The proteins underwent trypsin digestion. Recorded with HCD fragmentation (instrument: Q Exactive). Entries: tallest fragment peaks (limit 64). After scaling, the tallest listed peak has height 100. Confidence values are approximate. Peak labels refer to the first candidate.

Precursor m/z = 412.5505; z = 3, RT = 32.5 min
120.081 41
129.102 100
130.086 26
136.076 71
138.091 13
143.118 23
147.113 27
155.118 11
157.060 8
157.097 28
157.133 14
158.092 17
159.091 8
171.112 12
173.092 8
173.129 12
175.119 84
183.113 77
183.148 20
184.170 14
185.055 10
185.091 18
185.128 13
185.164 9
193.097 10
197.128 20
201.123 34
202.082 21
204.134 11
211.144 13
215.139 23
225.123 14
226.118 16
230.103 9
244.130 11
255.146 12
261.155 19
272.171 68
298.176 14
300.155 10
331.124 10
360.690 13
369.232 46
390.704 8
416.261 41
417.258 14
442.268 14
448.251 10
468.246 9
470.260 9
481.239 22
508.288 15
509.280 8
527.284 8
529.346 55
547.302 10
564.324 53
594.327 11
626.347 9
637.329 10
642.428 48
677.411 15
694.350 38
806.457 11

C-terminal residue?
Arginine, R.

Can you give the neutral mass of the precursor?
1234.630 Da. Working: subtract the proton mass 1.00728 from the m/z, then multiply by 3.

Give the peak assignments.
175.119 = y1; 417.258 = y3; 564.324 = y4; 677.411 = y5; 806.457 = y6; 158.092 = y1-NH3; 547.302 = y4-NH3; 201.123 = a2; 120.081 = imm F

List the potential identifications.
1. EVSNEIFNKR, 0.99

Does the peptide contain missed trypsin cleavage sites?
After K9; 1 in total.

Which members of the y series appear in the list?
y1, y3, y4, y5 and y6.